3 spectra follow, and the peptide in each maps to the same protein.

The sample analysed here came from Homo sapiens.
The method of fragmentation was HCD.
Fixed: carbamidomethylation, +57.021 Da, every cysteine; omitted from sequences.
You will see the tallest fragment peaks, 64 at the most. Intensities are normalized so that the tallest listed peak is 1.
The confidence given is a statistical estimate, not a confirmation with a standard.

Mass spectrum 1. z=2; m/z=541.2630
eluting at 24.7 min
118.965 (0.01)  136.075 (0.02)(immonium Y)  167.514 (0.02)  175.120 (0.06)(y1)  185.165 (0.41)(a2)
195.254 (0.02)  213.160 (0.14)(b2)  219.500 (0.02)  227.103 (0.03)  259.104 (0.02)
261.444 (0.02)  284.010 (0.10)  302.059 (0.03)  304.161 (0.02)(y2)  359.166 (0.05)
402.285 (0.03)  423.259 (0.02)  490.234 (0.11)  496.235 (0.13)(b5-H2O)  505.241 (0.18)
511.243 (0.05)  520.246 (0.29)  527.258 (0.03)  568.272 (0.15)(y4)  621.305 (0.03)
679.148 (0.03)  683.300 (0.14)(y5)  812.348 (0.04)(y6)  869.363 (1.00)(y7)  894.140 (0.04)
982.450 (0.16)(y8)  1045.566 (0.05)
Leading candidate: VLGEDTYER
Assignment confidence: confident, 99%

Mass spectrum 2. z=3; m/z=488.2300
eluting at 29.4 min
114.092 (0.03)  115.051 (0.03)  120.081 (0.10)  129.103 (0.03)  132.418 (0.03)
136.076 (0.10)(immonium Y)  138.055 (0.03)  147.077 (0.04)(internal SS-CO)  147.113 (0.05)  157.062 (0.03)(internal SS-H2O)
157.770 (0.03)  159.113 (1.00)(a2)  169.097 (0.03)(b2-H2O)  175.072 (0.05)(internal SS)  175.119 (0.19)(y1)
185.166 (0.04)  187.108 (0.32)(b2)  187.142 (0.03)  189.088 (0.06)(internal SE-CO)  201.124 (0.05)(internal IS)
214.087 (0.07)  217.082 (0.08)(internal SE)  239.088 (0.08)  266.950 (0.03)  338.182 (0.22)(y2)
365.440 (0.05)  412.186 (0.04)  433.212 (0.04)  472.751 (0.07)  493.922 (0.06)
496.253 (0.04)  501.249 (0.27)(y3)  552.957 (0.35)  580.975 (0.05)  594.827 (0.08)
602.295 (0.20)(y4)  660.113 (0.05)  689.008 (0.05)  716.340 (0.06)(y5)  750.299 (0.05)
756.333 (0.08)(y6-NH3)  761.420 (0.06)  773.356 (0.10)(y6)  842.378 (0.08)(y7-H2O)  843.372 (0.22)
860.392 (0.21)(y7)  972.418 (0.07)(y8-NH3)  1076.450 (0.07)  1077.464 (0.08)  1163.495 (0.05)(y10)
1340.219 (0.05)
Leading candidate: SVISSESGNTYYR
Assignment confidence: fairly confident, 90%

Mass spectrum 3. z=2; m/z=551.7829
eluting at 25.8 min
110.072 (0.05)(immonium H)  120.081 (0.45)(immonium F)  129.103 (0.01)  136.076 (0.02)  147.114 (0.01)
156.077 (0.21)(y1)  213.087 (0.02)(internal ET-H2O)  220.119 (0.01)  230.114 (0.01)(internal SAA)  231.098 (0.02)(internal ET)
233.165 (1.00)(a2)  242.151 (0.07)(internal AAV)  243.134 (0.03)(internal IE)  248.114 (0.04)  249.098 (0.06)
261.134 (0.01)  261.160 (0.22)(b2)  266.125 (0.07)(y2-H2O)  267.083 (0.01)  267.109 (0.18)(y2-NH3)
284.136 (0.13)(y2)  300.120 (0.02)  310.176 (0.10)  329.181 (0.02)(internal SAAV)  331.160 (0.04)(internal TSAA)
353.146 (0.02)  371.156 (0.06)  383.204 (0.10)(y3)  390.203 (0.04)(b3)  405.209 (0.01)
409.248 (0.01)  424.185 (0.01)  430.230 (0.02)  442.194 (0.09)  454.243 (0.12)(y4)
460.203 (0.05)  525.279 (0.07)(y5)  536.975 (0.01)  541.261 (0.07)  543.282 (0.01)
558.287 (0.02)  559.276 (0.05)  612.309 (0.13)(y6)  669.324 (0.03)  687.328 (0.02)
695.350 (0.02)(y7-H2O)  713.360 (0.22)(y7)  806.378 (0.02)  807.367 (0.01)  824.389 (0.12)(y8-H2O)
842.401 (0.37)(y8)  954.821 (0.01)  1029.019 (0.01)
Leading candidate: FIETSAAVQH
Assignment confidence: confident, 99%

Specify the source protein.
GTP-binding protein GEM (GEM, P55040).

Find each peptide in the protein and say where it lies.
SVISSESGNTYYR (65-77), VLGEDTYER (108-116), FIETSAAVQH (217-226).

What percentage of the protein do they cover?
Residue count: 32 covered of 296 total (11%).